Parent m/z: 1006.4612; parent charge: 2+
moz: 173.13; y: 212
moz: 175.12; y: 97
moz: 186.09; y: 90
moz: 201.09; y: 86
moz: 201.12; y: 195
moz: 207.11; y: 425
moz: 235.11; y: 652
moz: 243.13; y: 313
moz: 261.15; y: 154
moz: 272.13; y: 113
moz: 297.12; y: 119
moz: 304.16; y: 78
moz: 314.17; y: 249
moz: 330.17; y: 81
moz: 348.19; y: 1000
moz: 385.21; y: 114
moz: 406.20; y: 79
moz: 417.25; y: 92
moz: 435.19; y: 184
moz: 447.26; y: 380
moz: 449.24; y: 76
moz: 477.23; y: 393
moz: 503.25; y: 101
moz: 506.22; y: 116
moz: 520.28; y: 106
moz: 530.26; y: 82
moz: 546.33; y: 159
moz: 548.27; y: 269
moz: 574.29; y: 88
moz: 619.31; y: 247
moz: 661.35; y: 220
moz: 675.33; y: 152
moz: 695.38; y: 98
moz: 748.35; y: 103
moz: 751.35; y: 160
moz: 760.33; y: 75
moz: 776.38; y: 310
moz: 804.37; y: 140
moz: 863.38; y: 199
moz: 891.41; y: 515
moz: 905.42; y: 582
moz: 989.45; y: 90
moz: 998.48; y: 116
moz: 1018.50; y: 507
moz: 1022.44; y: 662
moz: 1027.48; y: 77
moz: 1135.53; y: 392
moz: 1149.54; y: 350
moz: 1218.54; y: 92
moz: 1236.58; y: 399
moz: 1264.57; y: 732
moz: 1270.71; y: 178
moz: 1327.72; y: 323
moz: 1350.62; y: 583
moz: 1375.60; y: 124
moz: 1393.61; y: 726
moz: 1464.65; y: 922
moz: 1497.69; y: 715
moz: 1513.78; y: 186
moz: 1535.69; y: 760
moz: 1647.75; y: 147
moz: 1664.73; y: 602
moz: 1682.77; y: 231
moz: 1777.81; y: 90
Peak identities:
ion	m/z
y2 +NK	261.15
y4 +VS	447.26
y6 +DV	661.35
y7 +D	776.38
y8 +E	905.42
y9 +L	1018.50
y10 +M	1149.54
y11 +D	1264.57
y12 +E	1393.61
y13 +A	1464.65
y14 +A	1535.69
y16 +IE	1777.81
b2 +AY	235.11
b3 +I	348.19
b4 +E	477.23
b5 +A	548.27
b6 +A	619.31
b7 +E	748.35
b8 +D	863.38
b15	1664.73
y12-H2O	1375.60
b5-H2O	530.26
b11-H2O	1218.54
a2	207.11
a4	449.24
a5	520.28
EA internal	201.09
IE internal	243.13
EAA internal	272.13
IEA internal	314.17
IEAA internal	385.21
YIE internal	406.20
Putative IDs:
1. AYIEAAEDMLEDDVVSNK (99%)
Modifications: none
Formula: C85H134N20O34S
Calculated mass: 2010.9092 Da
Mass error: -0.7 ppm
Bonds covered: 14 of 17
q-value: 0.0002
Precursor neutral mass: 2010.908 Da

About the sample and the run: The sample was taken from Arabidopsis thaliana. Sample details: material: cell suspension culture; extract: GSrhino affinity purification, on-bead digest. enzyme=trypsin. MS/MS acquired on Q Exactive.